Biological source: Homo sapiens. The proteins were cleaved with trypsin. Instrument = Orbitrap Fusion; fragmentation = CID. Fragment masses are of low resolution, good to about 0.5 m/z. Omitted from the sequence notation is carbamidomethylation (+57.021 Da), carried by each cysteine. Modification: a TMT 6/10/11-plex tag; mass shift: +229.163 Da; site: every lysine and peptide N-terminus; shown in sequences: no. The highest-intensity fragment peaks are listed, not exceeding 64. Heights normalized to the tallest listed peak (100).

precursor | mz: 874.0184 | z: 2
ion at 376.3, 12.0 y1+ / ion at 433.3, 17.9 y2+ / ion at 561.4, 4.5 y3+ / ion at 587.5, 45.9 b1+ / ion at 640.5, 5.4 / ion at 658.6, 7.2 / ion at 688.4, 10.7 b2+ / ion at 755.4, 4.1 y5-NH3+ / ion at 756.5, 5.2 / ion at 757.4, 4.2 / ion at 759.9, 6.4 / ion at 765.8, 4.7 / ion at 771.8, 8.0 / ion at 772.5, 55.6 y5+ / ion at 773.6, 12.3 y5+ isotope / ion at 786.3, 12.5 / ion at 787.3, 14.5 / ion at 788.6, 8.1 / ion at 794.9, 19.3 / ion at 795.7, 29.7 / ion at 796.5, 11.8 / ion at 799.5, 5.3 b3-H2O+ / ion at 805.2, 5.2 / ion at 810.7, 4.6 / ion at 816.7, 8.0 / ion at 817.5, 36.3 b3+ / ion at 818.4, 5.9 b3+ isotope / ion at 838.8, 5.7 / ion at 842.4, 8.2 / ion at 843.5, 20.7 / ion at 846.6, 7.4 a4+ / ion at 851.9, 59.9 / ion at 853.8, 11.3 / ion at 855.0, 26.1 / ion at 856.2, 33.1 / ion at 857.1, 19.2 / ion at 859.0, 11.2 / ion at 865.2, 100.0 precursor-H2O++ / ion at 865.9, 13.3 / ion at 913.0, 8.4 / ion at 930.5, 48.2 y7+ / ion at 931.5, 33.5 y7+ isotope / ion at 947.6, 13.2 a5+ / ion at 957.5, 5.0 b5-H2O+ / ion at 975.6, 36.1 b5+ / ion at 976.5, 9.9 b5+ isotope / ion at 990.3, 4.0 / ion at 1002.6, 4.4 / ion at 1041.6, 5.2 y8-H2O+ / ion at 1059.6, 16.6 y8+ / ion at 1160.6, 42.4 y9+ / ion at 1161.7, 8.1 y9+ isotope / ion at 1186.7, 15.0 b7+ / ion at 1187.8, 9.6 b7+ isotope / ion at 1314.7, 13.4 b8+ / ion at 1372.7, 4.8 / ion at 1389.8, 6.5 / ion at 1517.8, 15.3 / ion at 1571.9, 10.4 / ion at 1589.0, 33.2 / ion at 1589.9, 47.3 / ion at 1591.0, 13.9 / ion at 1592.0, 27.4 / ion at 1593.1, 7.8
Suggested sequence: KTEGTPNQGK [almost certain, 99%]
Precursor mass error: -1.3 ppm; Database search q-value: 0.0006; Organism: Homo sapiens; Measured neutral mass: 1746.022 Da